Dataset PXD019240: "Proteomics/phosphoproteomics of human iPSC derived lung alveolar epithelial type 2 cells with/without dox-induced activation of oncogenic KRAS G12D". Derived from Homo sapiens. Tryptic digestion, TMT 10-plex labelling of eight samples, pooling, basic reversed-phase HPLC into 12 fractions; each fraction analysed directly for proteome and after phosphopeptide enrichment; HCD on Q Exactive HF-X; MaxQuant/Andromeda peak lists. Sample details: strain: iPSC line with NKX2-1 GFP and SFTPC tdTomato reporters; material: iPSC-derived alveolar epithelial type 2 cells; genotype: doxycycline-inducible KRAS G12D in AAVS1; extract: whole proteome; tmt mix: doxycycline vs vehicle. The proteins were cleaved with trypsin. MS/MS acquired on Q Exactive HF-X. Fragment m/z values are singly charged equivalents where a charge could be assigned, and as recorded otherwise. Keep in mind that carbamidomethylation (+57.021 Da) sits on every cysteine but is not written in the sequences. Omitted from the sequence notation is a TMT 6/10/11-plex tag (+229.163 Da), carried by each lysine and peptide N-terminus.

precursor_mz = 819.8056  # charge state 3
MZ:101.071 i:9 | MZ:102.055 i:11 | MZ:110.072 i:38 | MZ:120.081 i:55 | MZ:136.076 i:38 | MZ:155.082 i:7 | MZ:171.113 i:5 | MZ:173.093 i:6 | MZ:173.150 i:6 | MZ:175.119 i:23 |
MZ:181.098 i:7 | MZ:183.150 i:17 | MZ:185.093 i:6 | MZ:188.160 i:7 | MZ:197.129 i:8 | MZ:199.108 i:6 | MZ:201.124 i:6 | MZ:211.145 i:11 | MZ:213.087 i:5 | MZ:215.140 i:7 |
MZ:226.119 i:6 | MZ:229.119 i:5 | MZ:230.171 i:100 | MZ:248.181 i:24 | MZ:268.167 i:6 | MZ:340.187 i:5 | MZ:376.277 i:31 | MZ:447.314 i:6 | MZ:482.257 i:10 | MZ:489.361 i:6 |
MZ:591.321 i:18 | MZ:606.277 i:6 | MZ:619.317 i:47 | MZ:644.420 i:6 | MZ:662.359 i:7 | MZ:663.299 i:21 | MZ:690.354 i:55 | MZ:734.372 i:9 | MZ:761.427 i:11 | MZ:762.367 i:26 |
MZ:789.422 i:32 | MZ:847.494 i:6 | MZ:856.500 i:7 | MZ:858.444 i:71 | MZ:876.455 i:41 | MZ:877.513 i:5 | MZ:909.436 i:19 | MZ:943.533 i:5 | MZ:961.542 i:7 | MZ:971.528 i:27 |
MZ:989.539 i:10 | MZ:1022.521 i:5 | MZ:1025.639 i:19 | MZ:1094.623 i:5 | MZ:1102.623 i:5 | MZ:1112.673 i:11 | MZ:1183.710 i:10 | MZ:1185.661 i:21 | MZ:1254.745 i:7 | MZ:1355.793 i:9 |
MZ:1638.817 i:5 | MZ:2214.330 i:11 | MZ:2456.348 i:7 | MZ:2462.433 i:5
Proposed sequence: HDHAVSLLTAASPTIALLLER [very high]
Protein's organism: Homo sapiens; Observed mass: 2456.395 Da
Peaks accounted for: y1 = 175.12, y9 = 1025.64, y10 = 1112.67, y11 = 1183.71, y12 = 1254.75, y13 = 1355.79, b2 = 482.26, b3 = 619.32, b4 = 690.35, b5 = 789.42, b6 = 876.46, b7 = 989.54, b8 = 1102.62, b6-H2O = 858.44, b7-H2O = 971.53, b9-H2O = 1185.66, a3 = 591.32, a4 = 662.36, a5 = 761.43, a7 = 961.54, internal-TA-H2O = 155.08, internal-AV = 171.11, internal-TA = 173.09, internal-PT-H2O = 181.10, internal-SP = 185.09, internal-LT-H2O = 197.13, internal-PT = 199.11, internal-SL = 201.12, internal-LT = 215.14, immonium E = 102.06, immonium H = 110.07, whole tag = 230.17